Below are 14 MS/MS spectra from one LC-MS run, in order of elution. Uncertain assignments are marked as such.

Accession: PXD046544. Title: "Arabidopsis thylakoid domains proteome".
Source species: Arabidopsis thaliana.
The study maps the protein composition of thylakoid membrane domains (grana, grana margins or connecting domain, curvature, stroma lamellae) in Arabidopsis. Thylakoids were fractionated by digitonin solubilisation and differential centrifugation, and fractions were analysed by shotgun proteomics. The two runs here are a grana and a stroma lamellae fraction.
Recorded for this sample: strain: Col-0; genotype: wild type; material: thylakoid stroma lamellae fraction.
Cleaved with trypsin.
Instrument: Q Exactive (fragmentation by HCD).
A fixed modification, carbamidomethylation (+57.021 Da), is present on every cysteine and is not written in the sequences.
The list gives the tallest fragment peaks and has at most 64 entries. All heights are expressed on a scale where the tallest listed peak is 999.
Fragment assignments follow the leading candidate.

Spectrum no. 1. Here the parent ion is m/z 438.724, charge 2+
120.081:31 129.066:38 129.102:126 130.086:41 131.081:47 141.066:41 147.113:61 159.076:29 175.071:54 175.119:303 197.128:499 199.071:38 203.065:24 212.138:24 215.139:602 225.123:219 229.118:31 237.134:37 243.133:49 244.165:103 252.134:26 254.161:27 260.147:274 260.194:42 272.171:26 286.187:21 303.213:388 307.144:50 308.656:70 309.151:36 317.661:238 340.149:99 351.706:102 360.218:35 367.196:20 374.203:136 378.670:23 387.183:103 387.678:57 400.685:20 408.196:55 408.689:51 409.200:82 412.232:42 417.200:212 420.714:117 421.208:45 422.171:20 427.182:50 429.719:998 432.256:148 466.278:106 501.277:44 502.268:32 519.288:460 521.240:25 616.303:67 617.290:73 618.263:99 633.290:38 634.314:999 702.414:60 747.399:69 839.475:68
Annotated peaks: y1 +R = 175.12, y2 +K = 303.21, y3 +E = 432.26, y4 +S = 519.29, y4++ = 260.15, y5 +D = 634.31, y5++ = 317.66, y6 +L = 747.40, y6++ = 374.20, b2 +EL = 243.13, y2-NH3 = 286.19, y4-H2O = 501.28, y5-H2O = 616.30, y5-NH3 = 617.29, y5-H2O++ = 308.66, y5-NH3++ = 309.15, b2-H2O = 225.12, b3-H2O = 340.15, b4-H2O = 427.18, a2 = 215.14, precursor-H2O++ = 429.72, internal DS-CO = 175.07, internal DS = 203.07, internal LD = 229.12
Match: ELDSEKR 0.99
Elemental formula: C35H61N11O15
Calculated mass: 875.4349 Da
Share of listed intensity explained: 67%
Precursor neutral mass: 875.433 Da

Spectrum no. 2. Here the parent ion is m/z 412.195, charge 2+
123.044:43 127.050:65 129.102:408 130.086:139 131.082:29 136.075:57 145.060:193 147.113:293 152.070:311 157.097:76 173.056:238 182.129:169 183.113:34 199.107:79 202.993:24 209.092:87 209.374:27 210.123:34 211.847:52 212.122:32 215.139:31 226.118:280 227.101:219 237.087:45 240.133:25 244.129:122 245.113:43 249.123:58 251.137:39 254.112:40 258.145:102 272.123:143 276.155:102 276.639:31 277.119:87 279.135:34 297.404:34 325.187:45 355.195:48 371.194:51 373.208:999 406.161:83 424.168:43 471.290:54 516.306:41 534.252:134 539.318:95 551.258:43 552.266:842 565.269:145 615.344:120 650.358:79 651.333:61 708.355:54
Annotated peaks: none made
Match: unassigned
Precursor neutral mass: 822.375 Da

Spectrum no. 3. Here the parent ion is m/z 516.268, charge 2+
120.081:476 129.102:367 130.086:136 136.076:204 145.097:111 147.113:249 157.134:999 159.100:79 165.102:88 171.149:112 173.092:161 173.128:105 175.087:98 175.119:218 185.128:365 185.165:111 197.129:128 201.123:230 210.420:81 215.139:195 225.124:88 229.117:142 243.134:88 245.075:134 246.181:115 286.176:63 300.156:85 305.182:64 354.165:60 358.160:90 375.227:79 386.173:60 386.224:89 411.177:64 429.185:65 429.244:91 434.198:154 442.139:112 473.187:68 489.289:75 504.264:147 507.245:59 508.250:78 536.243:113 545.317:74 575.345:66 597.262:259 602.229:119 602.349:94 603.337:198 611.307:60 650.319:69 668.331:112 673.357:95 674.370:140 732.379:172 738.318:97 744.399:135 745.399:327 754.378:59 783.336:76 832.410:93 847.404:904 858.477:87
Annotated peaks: y1 +K = 147.11, y2 +V = 246.18, y3 +E = 375.23, y4 +E = 504.26, y5 +V = 603.34, y6 +E = 732.38, y7 +D = 847.40, b2 +AL = 185.13, b3 +D = 300.16, y1-H2O = 129.10, y1-NH3 = 130.09, a2 = 157.13, internal LDE = 358.16, internal DEVE = 473.19
Match: ALDEVEEVK 0.99
Elemental formula: C44H74N10O18
Calculated mass: 1030.5183 Da
Share of listed intensity explained: 40%
Precursor neutral mass: 1030.521 Da

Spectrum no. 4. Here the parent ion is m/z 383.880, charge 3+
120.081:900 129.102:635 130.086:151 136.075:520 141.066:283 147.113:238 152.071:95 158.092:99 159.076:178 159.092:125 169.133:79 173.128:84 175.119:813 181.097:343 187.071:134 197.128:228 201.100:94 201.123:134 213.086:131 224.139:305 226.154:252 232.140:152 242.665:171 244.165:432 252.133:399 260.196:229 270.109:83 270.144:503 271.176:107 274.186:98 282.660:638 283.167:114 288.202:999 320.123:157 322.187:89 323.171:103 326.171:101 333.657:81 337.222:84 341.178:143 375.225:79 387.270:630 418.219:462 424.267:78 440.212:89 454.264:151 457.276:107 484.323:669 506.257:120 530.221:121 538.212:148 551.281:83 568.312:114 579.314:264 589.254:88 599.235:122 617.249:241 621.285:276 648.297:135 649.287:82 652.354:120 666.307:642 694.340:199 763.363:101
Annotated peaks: y1 +R = 175.12, y2 +L = 288.20, y3 +V = 387.27, y4 +P = 484.32, y4++ = 242.67, b2 +KP = 226.15, b3 +D = 341.18, b4 +L = 454.26, b5 +N[Ammonia-loss] = 551.28, b6 +D = 666.31, b6++ = 333.66, b7 +P = 763.36, y1-NH3 = 158.09, y2-NH3 = 271.18, b3-H2O = 323.17, b6-H2O = 648.30, b6-NH3 = 649.29, internal PDL = 326.17, internal PDLN[Ammonia-loss]D = 538.21
Match: KPDLN[Ammonia-loss]DPVLR 0.70
Precursor neutral mass: 1148.618 Da

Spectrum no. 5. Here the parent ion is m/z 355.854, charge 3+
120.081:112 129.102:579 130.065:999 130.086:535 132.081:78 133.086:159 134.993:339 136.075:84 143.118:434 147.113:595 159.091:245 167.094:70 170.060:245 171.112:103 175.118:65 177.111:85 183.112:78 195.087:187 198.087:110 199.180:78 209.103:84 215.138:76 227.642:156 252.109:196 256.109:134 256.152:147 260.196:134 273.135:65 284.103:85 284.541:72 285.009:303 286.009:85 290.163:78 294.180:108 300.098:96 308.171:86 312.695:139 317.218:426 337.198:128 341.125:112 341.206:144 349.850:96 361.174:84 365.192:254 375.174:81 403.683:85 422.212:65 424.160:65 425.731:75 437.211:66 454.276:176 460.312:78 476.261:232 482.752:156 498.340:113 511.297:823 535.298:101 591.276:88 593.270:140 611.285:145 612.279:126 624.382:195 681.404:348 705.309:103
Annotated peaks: y1 +K = 147.11, y2 +I = 260.20, y3 +G = 317.22, y4 +H = 454.28, y4++ = 227.64, y5 +G = 511.30, y5++ = 256.15, y6 +I = 624.38, y6++ = 312.70, y7 +G = 681.40, y7++ = 341.21, y9++ +N[Ammonia-loss]W = 482.75, b6 = 612.28, b7++ +H = 375.17, b8++ +G = 403.68, y1-H2O = 129.10, y1-NH3 = 130.09, y8-NH3++ = 425.73, b4-H2O = 424.16, precursor-H2O+++ = 349.85, internal GI-CO = 143.12, internal GH-CO = 167.09, internal GI = 171.11, internal GH = 195.09, internal GHG = 252.11, internal N[Ammonia-loss]W-CO = 256.11, internal N[Ammonia-loss]W = 284.10, internal IGH = 308.17, internal N[Ammonia-loss]WG = 341.13, internal GIGH = 365.19, immonium W = 159.09
Match: TN[Ammonia-loss]WGIGHGIK 0.50
Precursor neutral mass: 1064.540 Da

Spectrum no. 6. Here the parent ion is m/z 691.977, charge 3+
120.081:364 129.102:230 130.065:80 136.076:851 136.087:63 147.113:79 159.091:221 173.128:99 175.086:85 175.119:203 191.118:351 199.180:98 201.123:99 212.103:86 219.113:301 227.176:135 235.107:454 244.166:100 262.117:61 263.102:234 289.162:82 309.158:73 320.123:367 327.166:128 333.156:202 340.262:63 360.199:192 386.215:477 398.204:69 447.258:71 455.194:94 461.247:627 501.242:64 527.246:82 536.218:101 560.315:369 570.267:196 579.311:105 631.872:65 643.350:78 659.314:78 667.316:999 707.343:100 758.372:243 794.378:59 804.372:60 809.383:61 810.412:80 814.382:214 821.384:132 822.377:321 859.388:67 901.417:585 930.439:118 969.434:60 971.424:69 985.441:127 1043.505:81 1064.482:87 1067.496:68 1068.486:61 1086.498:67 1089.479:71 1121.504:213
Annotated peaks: y1 +R = 175.12, y2 +N = 289.16, y3 +A = 360.20, y4 +T = 461.25, y5 +V = 560.32, y7 +S[Formyl]M[Oxidation] = 822.38, y8 +Y = 985.44, y9 +T = 1086.50, b2 +AF = 219.11, b3 +N = 333.16, b6 +PTQ = 659.31, b8 +AE = 859.39, b10 +ET = 1089.48, y6-CH4SO = 643.35, y7-H2O = 804.37, y9-H2O = 1068.49, a2 = 191.12, internal PTQ-H2O = 309.16, internal PTQ = 327.17, internal PTQA = 398.20, internal PTQAE = 527.25, immonium F = 120.08, immonium Y = 136.08
Match: AFNPTQAEETYS[Formyl]M[Oxidation]VTANR 0.90
Elemental formula: C87H132N24O33S
Calculated mass: 2072.9109 Da
Share of listed intensity explained: 41%
Precursor neutral mass: 2072.909 Da

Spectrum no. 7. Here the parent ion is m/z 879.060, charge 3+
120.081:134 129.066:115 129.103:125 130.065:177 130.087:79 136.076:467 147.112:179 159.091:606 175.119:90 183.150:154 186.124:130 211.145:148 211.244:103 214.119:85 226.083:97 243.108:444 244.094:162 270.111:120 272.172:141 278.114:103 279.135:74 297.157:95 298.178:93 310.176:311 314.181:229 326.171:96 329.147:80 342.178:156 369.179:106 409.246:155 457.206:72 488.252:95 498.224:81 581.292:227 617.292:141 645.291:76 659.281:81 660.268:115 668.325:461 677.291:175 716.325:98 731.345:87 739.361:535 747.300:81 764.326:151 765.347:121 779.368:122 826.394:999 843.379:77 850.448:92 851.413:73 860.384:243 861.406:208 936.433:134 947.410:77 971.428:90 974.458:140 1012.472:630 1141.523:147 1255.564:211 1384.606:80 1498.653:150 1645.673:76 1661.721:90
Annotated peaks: y1 +K = 147.11, y2 +Y = 310.18, y3 +V = 409.25, y5 +GD = 581.29, y6 +S = 668.33, y7 +A = 739.36, y8 +S = 826.39, y9 +W = 1012.47, y10 +E = 1141.52, y11 +N = 1255.56, y12 +E = 1384.61, y13 +N = 1498.65, y14 +Y = 1661.72, y16++ +PI = 936.43, b2 +GA = 129.07, b3 +N = 243.11, b4 +V = 342.18, b5 +D = 457.21, b7 +GY = 677.29, b8 +S = 764.33, b10 +PI = 974.46, y1-H2O = 129.10, y1-NH3 = 130.09, y9-NH3++ = 498.22, y17-NH3++ = 971.43, b3-NH3 = 226.08, b7-H2O = 659.28, b7-NH3 = 660.27, b8-NH3 = 747.30, b9-H2O = 843.38, a4 = 314.18, internal PI-CO = 183.15, internal NV-CO = 186.12, internal PI = 211.15, internal NV = 214.12, internal NE = 244.09, internal YN = 278.11, internal SPI = 298.18, internal NVD = 329.15, internal PIYN = 488.25, internal PIYNE = 617.29, immonium Y = 136.08, immonium W = 159.09
Match: GANVDGYSPIYNENEWSASGDVYK 0.99
Elemental formula: C116H163N29O42
Calculated mass: 2634.1510 Da
Share of listed intensity explained: 79%
Precursor neutral mass: 2634.158 Da

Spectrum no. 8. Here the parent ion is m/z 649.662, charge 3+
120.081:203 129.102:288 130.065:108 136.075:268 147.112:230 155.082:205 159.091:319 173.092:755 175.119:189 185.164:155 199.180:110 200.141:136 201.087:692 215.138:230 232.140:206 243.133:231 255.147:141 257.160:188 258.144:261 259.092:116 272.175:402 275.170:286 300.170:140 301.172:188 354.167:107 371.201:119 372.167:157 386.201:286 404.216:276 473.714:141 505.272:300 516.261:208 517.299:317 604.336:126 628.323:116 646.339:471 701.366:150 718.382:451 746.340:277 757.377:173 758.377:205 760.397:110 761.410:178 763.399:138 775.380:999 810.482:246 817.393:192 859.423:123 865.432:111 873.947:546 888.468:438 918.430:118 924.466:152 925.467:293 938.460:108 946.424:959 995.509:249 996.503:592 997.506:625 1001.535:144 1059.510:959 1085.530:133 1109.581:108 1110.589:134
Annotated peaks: y1 +K = 147.11, y2 +Q = 275.17, y3 +E = 404.22, y4 +I = 517.30, y5 +E = 646.34, y6 +E = 775.38, y7 +I = 888.47, y8 +L = 1001.54, y13++ = 873.95, y14++ +E = 938.46, b2 +AE = 201.09, b6 = 817.39, b7 +E = 946.42, b7++ = 473.71, b8 +L = 1059.51, y1-H2O = 129.10, y2-H2O = 257.16, y2-NH3 = 258.14, y3-H2O = 386.20, y5-H2O = 628.32, y6-H2O = 757.38, y13-NH3++ = 865.43, a2 = 173.09, a7 = 918.43, internal EL-CO = 215.14, internal EL = 243.13, internal EE = 259.09, immonium W = 159.09
Match: AELW[Dioxidation]REELIEEIEQK 0.80
Precursor neutral mass: 1945.964 Da

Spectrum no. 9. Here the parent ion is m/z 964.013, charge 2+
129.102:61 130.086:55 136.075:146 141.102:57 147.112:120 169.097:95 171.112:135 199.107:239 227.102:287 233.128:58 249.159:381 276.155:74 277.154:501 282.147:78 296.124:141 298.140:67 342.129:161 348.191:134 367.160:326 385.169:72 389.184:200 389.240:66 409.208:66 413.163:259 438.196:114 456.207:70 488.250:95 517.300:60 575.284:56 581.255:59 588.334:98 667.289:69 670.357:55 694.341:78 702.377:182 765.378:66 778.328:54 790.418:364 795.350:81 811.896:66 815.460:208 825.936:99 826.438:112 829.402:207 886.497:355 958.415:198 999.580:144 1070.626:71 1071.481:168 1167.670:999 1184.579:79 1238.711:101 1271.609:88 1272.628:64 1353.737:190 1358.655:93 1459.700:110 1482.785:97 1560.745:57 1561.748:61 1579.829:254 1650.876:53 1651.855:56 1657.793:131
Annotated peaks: y1 +K = 147.11, y2 +E = 276.16, y3 +I = 389.24, y4 +Q = 517.30, y5 +A = 588.33, y6 +N = 702.38, y7 +L = 815.46, y8 +A = 886.50, y9 +L = 999.58, y10 +A = 1070.63, y11 +P = 1167.67, y12 +A = 1238.71, y13 +S[Formyl] = 1353.74, y14 +E = 1482.79, y15 +P = 1579.83, y15++ = 790.42, y16 +A = 1650.88, y16++ = 825.94, b2 +LY = 277.15, b3 +A = 348.19, b16 = 1651.86, y1-H2O = 129.10, y1-NH3 = 130.09, a2 = 249.16, internal AP-CO = 141.10, internal AP = 169.10, internal PE-CO = 199.11, internal PE = 227.10, internal APE = 298.14, internal PES[Formyl] = 342.13, internal APES[Formyl] = 413.16, internal PES[Formyl]APA = 581.26, immonium Y = 136.08, y16++ 13C = 826.44
Match: LYAPES[Formyl]APALALNAQIEK 0.90
Elemental formula: C87H139N21O28
Calculated mass: 1926.0098 Da
Share of listed intensity explained: 66%
Precursor neutral mass: 1926.011 Da

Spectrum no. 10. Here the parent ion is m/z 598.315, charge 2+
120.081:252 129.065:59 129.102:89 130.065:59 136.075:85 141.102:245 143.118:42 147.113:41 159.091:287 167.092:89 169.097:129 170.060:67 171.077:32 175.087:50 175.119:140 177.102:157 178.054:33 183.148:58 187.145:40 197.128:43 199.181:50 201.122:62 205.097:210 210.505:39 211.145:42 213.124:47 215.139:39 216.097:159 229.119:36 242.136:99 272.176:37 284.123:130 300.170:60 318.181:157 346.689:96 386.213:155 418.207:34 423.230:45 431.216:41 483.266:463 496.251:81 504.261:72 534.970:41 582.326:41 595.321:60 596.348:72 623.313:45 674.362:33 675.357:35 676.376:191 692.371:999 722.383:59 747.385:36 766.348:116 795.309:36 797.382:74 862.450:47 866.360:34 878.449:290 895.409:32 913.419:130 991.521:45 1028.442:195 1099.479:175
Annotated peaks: none made
Match: unidentified
Precursor neutral mass: 1194.615 Da

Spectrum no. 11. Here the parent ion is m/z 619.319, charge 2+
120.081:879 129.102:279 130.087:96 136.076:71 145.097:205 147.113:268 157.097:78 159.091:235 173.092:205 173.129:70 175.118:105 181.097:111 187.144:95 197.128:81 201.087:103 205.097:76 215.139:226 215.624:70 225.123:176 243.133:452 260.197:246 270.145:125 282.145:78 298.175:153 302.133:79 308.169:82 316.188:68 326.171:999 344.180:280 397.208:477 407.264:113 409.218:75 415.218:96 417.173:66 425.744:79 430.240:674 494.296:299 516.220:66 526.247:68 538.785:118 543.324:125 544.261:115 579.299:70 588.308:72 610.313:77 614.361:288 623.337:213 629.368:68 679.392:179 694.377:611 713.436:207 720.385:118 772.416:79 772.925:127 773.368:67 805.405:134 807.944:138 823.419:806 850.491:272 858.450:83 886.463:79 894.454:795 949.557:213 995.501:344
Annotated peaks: y1 +K = 147.11, y2 +L = 260.20, y3 +F = 407.26, y4 +S = 494.30, y5 +E = 623.34, y6 +A = 694.38, y7 +E = 823.42, y8 +A = 894.45, y9 +T = 995.50, b2 +[Formyl]-TL = 243.13, b3 +T = 344.18, b4 +A = 415.22, b5 +E = 544.26, y1-H2O = 129.10, y1-NH3 = 130.09, y7-H2O = 805.41, b2-H2O = 225.12, b3-H2O = 326.17, b4-H2O = 397.21, b5-H2O = 526.25, a2 = 215.14, a3 = 316.19, precursor-H2O++ = 610.31, internal TA-CO = 145.10, internal TA = 173.09, internal AE = 201.09, internal TAE = 302.13, immonium F = 120.08
Match: [Formyl]-TLTAEAESFLK 0.85
Elemental formula: C55H88N12O20
Calculated mass: 1236.6238 Da
Share of listed intensity explained: 65%
Precursor neutral mass: 1236.623 Da

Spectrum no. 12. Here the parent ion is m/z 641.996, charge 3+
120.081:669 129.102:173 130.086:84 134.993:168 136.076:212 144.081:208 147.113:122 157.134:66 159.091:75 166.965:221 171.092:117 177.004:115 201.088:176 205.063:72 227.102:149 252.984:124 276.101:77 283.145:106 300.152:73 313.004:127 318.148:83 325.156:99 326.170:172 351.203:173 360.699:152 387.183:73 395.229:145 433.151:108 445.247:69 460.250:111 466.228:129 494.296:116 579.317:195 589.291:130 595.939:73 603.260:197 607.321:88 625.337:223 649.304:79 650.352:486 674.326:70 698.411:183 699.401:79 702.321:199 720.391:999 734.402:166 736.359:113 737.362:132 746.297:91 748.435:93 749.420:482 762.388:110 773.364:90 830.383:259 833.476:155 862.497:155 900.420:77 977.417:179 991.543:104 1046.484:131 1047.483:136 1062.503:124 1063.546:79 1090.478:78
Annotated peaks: y1 +K = 147.11, y3 +GF = 351.20, y4 +N[Deamidated] = 466.23, y5 +L = 579.32, y6 +A = 650.35, y7 +V = 749.42, y8 +L = 862.50, y9 +E = 991.54, y1-H2O = 129.10, y1-NH3 = 130.09, b7-NH3 = 746.30, immonium F = 120.08
Match: FDGNSELVAELVALN[Deamidated]GFK 0.90
Elemental formula: C87H134N20O29
Calculated mass: 1922.9626 Da
Share of listed intensity explained: 28%
Precursor neutral mass: 1922.966 Da

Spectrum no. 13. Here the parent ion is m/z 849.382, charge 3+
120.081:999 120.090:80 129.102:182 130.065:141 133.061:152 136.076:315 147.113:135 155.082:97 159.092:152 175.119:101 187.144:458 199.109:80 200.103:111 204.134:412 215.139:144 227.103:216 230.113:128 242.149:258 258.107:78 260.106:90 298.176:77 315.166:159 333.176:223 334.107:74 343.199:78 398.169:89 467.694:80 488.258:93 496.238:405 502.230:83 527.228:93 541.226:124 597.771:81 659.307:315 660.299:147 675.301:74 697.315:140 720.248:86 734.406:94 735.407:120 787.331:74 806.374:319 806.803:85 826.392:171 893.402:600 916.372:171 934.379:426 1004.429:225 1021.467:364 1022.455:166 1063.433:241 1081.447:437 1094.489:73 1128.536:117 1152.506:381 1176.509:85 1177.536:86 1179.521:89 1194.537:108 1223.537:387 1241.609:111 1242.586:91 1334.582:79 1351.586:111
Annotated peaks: y1 +K = 147.11, y2 +G = 204.13, y3 +E = 333.18, y4 +Y = 496.24, y5 +Y = 659.31, y6 +F = 806.37, y7 +S = 893.40, y8 +Q = 1021.47, y9 +M = 1152.51, y10 +A = 1223.54, y11 +Q = 1351.59, b2 +TI = 215.14, b8 = 934.38, b9 +F = 1081.45, b10 +L = 1194.54, y1-H2O = 129.10, y3-H2O = 315.17, y8-NH3 = 1004.43, y8-H2O++ = 502.23, y11-NH3 = 1334.58, b7-H2O = 787.33, b8-H2O = 916.37, b9-H2O = 1063.43, b10-H2O = 1176.51, a2 = 187.14, internal QA = 200.10, internal EQ-CO = 230.11, internal LQ = 242.15, internal EQ = 258.11, internal MQ = 260.11, internal GEM[Oxidation] = 334.11, internal SFY = 398.17, immonium F = 120.08, immonium Y = 136.08
Match: TIGEM[Oxidation]EQEFLQAMQSFYYEGK as its M+1 isotope 0.99
Elemental formula: C113H165N25O38S2
Calculated mass: 2544.1189 Da
Share of listed intensity explained: 72%
Precursor neutral mass: 2545.124 Da (M+1 peak)

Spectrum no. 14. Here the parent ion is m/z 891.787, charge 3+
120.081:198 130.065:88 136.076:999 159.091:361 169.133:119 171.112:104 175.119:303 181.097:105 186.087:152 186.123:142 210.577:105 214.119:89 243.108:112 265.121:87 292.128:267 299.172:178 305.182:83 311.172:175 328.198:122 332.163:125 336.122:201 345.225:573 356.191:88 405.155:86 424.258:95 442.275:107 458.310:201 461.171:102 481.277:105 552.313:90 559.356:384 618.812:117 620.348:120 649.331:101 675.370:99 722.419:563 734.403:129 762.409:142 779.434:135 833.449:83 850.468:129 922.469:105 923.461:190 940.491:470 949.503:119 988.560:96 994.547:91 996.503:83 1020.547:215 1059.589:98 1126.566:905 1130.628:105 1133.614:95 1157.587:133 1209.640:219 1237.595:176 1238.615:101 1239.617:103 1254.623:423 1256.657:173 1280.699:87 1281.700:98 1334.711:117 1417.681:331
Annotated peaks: y1 +R = 175.12, y3 +GL = 345.23, y4 +I = 458.31, y5 +T = 559.36, y6 +Y = 722.42, y7 +W[Dioxidation] = 940.49, y8 +W = 1126.57, y9 +Q = 1254.62, y10 +Y = 1417.68, b3 +GGA = 186.09, b4 +L = 299.17, b5 +G = 356.19, b7 +PV = 552.31, b9 +NI = 779.43, b10 +A = 850.47, b13 +YSG = 1157.59, b14 +V = 1256.66, y3-NH3 = 328.20, y7-H2O = 922.47, y7-NH3 = 923.46, y9-NH3 = 1237.60, y9-H2O++ = 618.81, b8-NH3 = 649.33, b9-NH3 = 762.41, b10-NH3 = 833.45, b11-NH3 = 996.50, b14-NH3 = 1239.62, internal LG = 171.11, internal VN-CO = 186.12, internal VN = 214.12, internal YQ = 292.13, internal PVN = 311.17, internal WW[Dioxidation] = 405.16, internal PVNI = 424.26, immonium Y = 136.08, immonium W = 159.09
Match: GGALGPVNIAYSGVYQWW[Dioxidation]YTIGLR 0.90
Elemental formula: C126H181N31O34
Calculated mass: 2672.3387 Da
Share of listed intensity explained: 73%
Precursor neutral mass: 2672.339 Da